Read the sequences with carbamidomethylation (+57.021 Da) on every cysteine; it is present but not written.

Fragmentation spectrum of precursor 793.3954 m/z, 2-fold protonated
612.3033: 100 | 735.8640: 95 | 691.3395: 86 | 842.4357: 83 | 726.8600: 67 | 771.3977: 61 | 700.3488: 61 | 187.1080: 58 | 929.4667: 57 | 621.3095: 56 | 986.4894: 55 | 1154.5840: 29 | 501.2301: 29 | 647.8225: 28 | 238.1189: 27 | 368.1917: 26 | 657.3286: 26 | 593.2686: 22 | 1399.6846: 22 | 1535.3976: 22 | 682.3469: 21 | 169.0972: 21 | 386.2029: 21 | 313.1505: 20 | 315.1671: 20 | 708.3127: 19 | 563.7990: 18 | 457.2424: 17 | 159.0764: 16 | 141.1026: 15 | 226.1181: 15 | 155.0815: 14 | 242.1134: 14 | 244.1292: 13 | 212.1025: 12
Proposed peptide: ADKADKAAASGPASASAP
Conf.: very strong, 99%
Runners-up: none in contention
Calculated mass: 1584.7744 Da | Share of listed intensity explained: 83% | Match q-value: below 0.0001 | Taxon: Mus musculus | Neutral mass: 1584.776 Da | Residues the ladder does not order: A1-K3, K6-A8, P12-A13, A15-S16
Peak identities: 612.3033 is b6-NH3, 735.8640 is b17^2, 691.3395 is b16-H2O^2, 842.4357 is b9, 726.8600 is b17-H2O^2, 771.3977 is b8, 187.1080 is y2, 929.4667 is b10, 621.3095 is b14^2, 986.4894 is b11, 1154.5840 is b13, 501.2301 is b5, 647.8225 is b15-H2O^2, 368.1917 is b4-H2O, 657.3286 is y8, 1399.6846 is b16, 682.3469 is b7-H2O, 169.0972 is y2-H2O, 386.2029 is b4, 313.1505 is int(ASGP), 315.1671 is b3, 159.0764 is a2, 226.1181 is int(GPA), 155.0815 is int(GP), 242.1134 is int(SGP), 244.1292 is int(DK)

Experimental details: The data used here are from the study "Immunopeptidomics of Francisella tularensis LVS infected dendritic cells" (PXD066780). The peptides were analyzed without enzymatic digestion. The measurements were made on Q Exactive.